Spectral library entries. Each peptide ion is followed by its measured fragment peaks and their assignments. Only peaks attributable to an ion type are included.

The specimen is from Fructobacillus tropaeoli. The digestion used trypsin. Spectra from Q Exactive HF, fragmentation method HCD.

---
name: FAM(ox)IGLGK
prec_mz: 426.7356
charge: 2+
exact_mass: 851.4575
mzs: [705.394, 641.397, 634.358, 570.360, 487.323, 389.183, 374.239, 366.145, 318.148, 317.217, 302.148, 261.126, 233.131, 219.113, 219.079, 204.134, 191.118, 186.123, 171.113, 147.113, 143.118, 130.087, 129.102, 120.081, 104.053, 86.097, 84.081]
intensities: [3, 6, 5, 7, 9, 2, 13, 3, 3, 4, 2, 3, 2, 9, 2, 12, 22, 4, 1, 4, 2, 3, 9, 100, 2, 24, 8]
ion: ["y7", "y7-CH4SO", "y6", "y6-CH4SO", "y5", "int. AM(ox)IG", "y4", "b3", "int. M(ox)IG", "y3", "b3-CH4SO", "int. M(ox)I", "int. M(ox)I-CO", "b2", "int. AM(ox)", "y2", "a2", "y2-H2O", "int. IG", "y1", "int. IG-CO", "y1-NH3", "y1-H2O", "immonium F", "immonium M", "immonium L/I", "immonium K-NH3"]
Assignment confidence: 0.99

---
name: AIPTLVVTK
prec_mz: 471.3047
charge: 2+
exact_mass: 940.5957
mzs: [757.479, 660.427, 642.419, 611.378, 559.380, 510.327, 446.296, 413.273, 411.259, 379.244, 347.228, 329.216, 314.206, 312.228, 312.191, 300.190, 294.181, 248.160, 230.149, 215.139, 213.159, 201.124, 199.107, 185.166, 185.128, 181.097, 171.113, 157.133, 147.113, 130.086, 129.102, 86.097, 84.081, 74.061, 72.081, 70.066]
intensities: [13, 19, 2, 2, 19, 8, 10, 3, 23, 19, 13, 1, 4, 2, 13, 1, 9, 15, 3, 2, 2, 2, 18, 1, 18, 6, 16, 93, 12, 5, 10, 67, 6, 4, 20, 100]
ion: ["y7", "y6", "y6-H2O", "int. PTLVVT", "y5", "int. PTLVV", "y4", "int. TLVV", "int. PTLV", "y7(2+)", "y3", "y3-H2O", "int. TLV", "int. LVV", "int. IPT", "int. VVT", "int. IPT-H2O", "y2", "y2-H2O", "y4-NH3(2+)", "int. LV", "int. VT", "int. PT", "int. LV-CO", "b2", "int. PT-H2O", "int. PT-CO", "a2", "y1", "y1-NH3", "y1-H2O", "immonium L/I", "immonium K-NH3", "immonium T", "immonium V", "immonium P"]
Assignment confidence: 0.99

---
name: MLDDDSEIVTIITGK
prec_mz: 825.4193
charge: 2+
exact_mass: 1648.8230
mzs: [844.546, 731.462, 632.398, 590.214, 531.348, 475.184, 459.173, 447.135, 445.195, 433.123, 418.265, 400.254, 360.159, 346.087, 344.145, 330.167, 328.220, 314.206, 305.182, 296.197, 287.172, 245.132, 231.062, 229.119, 217.137, 215.139, 213.160, 204.134, 203.066, 201.123, 187.143, 186.123, 147.113, 130.086, 129.102, 104.053, 86.097, 84.081, 74.061, 72.081]
intensities: [2, 4, 10, 2, 5, 3, 3, 1, 1, 2, 22, 1, 9, 2, 3, 2, 1, 2, 26, 2, 1, 22, 2, 5, 100, 3, 1, 11, 1, 4, 1, 3, 4, 1, 6, 34, 29, 2, 2, 10]
ion: ["y8", "y7", "y6", "b5", "y5", "b4", "int. LDDD", "int. DDSE", "int. DSEI", "int. DDDS", "y4", "y4-H2O", "b3", "int. DDD", "int. LDD", "int. SEI", "int. TII", "int. IVT", "y3", "int. IVT-H2O", "y3-H2O", "b2", "int. DD", "int. LD", "a2", "int. TI", "int. IV", "y2", "int. DS", "int. VT", "int. TI-CO", "y2-H2O", "y1", "y1-NH3", "y1-H2O", "immonium M", "immonium L/I", "immonium K-NH3", "immonium T", "immonium V"]
Assignment confidence: 0.99

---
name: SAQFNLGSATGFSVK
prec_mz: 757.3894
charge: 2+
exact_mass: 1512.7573
mzs: [853.449, 796.418, 709.392, 661.320, 644.304, 638.346, 537.302, 531.225, 480.275, 434.201, 390.179, 375.206, 333.215, 287.135, 276.134, 262.119, 259.139, 248.139, 246.182, 228.134, 200.139, 200.103, 159.077, 147.113, 131.082, 130.086, 129.102, 120.081, 101.071, 87.056, 86.097, 84.081, 84.045, 72.081, 60.045]
intensities: [11, 3, 4, 3, 2, 4, 6, 6, 5, 6, 6, 3, 13, 29, 7, 8, 3, 6, 4, 2, 4, 7, 26, 14, 24, 4, 5, 8, 100, 4, 23, 3, 19, 12, 5]
ion: ["y9", "y8", "y7", "b6", "b6-NH3", "y6", "y5", "b5-NH3", "y4", "b4", "int. QFN", "int. FNL", "y3", "b3", "int. QF", "int. FN", "a3", "int. QF-CO", "y2", "int. NL", "int. NL-CO", "int. AQ", "b2", "y1", "a2", "y1-NH3", "y1-H2O", "immonium F", "immonium Q", "immonium N", "immonium L/I", "immonium K-NH3", "immonium Q-NH3", "immonium V", "a1"]
Assignment confidence: 0.99

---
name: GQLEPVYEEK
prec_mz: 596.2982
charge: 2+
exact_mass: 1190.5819
mzs: [764.381, 667.325, 618.277, 568.260, 489.232, 428.214, 422.155, 411.186, 405.195, 400.217, 387.185, 382.696, 360.189, 326.171, 299.171, 293.114, 282.144, 276.156, 258.144, 243.134, 225.124, 215.139, 197.129, 186.087, 169.133, 169.061, 168.077, 158.092, 147.113, 136.076, 130.086, 129.102, 102.055, 101.071, 86.097, 84.081, 84.045, 72.081, 70.066]
intensities: [17, 3, 4, 15, 7, 3, 4, 3, 6, 2, 7, 2, 5, 2, 17, 5, 5, 8, 5, 11, 2, 6, 13, 100, 7, 36, 1, 5, 7, 4, 3, 6, 4, 3, 16, 5, 6, 8, 22]
ion: ["y6", "y5", "int. PVYEE", "y4", "int. EPVY", "b4", "int. YEE", "b4-NH3", "y3", "a4", "y3-H2O", "y6(2+)", "int. PVY", "int. EPV", "b3", "int. YE", "b3-NH3", "y2", "y2-H2O", "int. LE", "int. LE-H2O", "int. LE-CO", "int. PV", "b2", "int. PV-CO", "b2-NH3", "b2-H2O", "a2", "y1", "immonium Y", "y1-NH3", "y1-H2O", "immonium E", "immonium Q", "immonium L/I", "immonium K-NH3", "immonium E-H2O", "immonium V", "immonium P"]
Assignment confidence: 0.99